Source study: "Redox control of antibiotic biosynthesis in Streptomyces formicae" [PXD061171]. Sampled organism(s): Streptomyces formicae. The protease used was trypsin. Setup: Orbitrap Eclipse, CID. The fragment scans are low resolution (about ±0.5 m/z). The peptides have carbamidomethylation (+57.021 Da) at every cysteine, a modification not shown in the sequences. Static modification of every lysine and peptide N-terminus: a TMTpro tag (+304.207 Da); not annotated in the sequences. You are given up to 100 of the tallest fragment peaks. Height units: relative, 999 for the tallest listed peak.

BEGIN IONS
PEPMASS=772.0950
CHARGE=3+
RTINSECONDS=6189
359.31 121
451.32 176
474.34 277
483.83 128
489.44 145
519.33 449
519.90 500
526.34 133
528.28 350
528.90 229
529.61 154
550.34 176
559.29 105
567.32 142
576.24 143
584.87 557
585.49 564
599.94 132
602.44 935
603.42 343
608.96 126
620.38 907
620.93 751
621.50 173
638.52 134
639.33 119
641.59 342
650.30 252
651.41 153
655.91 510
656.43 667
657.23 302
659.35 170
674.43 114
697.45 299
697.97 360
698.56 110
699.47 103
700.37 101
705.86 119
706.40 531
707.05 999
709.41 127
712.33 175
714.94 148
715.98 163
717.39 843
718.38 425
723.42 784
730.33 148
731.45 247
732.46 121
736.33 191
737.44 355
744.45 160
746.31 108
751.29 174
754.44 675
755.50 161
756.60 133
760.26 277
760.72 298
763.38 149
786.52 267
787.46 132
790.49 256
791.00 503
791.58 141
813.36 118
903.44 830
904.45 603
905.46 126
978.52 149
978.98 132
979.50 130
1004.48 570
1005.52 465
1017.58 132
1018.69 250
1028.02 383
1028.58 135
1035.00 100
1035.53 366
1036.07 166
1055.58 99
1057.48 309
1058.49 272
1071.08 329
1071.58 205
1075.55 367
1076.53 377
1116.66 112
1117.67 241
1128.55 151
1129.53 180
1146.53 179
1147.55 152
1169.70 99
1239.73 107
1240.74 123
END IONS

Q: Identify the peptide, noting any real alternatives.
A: IALPSPTALAATWDQDLAR, 99%

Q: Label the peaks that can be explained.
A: 474.34 y4 | 717.39 y6 | 903.44 y7 | 1004.48 y8 | 1075.55 y9 | 1146.53 y10 | 489.44 b2 | 786.52 b5 | 1055.58 b8 | 584.87 b9²⁺ | 1239.73 b10 | 620.38 b10²⁺ | 655.91 b11²⁺ | 706.40 b12²⁺ | 978.52 b16²⁺ | 1035.53 b17²⁺ | 1071.08 b18²⁺ | 359.31 y3 or y6²⁺ | 602.44 b3 or y5 | 718.38 y6 13C | 787.46 b5 13C | 904.45 y7 13C | 1005.52 y8 13C | 1147.55 y10 13C

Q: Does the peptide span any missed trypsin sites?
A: Zero.

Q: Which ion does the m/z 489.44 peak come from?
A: m/z 489.44: b2, the first 2 residues (IA), charge 1+.